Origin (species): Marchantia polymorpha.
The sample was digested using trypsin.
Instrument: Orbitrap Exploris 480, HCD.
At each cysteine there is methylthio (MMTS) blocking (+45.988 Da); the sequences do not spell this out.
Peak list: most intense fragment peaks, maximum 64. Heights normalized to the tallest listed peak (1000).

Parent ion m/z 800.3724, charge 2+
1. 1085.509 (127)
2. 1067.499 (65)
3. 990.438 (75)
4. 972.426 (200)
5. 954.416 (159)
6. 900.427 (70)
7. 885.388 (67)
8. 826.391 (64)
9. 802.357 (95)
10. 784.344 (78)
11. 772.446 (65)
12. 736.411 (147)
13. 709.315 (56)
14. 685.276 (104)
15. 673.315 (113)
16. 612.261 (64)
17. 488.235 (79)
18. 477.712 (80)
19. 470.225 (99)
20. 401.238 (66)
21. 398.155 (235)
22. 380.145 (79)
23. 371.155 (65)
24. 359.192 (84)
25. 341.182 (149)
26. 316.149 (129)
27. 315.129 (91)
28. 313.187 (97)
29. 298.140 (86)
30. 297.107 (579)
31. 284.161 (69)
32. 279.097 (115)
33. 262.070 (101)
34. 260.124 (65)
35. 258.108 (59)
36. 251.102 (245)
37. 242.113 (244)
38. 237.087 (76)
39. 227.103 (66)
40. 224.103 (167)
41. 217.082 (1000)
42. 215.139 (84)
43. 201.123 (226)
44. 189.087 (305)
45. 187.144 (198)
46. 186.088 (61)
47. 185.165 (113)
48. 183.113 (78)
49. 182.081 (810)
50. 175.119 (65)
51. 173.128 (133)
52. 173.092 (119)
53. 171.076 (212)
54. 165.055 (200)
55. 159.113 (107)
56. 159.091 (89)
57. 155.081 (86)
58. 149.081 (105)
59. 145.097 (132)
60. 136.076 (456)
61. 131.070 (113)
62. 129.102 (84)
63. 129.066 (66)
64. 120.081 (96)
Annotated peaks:
182.081 y1 +Y
297.107 y2 +D
398.155 y3 +T
173.092 b2 +AT
260.124 b3 +S
359.192 b4 +V
488.235 b5 +E
673.315 b7 +GQ
802.357 b8 +E
990.438 b10 +TS
279.097 y2-H2O
380.145 y3-H2O
155.081 b2-H2O
242.113 b3-H2O
341.182 b4-H2O
470.225 b5-H2O
784.344 b8-H2O
885.388 b9-H2O
972.426 b10-H2O
1085.509 b11-H2O
145.097 a2
171.076 int TS-H2O
173.128 int SL-CO
183.113 int SL-H2O
186.088 int GQ
189.087 int TS
201.123 int SL
217.082 int TD
258.108 int QE
298.140 int SVE-H2O
315.129 int EGQ
316.149 int SVE
401.238 int TSLV
136.076 imm. Y
Suggested sequence: ATSVEGQETSLVTDY
Confidence in the match: 99%
Lower-ranked matches: none
Mods: none
Molecular formula: C67H106N16O29
Precursor error: -0.6 ppm
Bonds covered: 10 of 14
Source protein: ABC transporter domain-containing protein (AXG93_2121s1060, A0A176WCN8)
Position in protein: 296-310
Species: Marchantia polymorpha
Precursor neutral mass: 1598.730 Da
Stretches of unproven order: A1-T2, G6-Q7, T9-S10, L11-V12